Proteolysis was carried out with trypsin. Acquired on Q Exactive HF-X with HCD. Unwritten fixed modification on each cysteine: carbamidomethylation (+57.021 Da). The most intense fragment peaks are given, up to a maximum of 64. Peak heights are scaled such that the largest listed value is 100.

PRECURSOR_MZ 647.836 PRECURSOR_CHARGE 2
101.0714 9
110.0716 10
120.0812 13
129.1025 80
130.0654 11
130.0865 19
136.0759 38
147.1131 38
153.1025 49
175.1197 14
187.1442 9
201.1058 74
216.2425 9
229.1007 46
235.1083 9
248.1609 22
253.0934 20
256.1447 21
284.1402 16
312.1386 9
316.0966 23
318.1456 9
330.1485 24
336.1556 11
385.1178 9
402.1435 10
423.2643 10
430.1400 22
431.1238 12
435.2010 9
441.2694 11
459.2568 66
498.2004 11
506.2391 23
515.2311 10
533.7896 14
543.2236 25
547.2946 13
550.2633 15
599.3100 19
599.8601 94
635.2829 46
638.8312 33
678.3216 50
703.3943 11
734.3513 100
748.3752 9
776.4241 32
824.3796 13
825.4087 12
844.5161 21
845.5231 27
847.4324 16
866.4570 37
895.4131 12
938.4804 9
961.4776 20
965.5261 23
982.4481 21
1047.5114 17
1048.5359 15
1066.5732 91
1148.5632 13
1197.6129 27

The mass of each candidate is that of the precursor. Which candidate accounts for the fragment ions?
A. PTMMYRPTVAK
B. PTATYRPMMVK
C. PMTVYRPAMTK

Choice C, PMTVYRPAMTK.

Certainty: almost certain, 99%
Fragment annotation:
- 1066.57: y9
- 129.10: y1-H2O
- 201.11: a2
- 229.10: b2
- 147.11: y1
- 136.08: imm(Y)
- 866.46: y7
- 638.83: precursor-H2O^2
- 1197.61: y10
- 330.15: b3
- 965.53: y8
- 248.16: y2
- 130.09: y1-NH3
- 599.31: y10^2
- 1047.51: b9
- 533.79: y9^2
- 547.29: y5
- 1148.56: b10
- 703.39: y6
- 748.38: b6
- 312.14: b3-H2O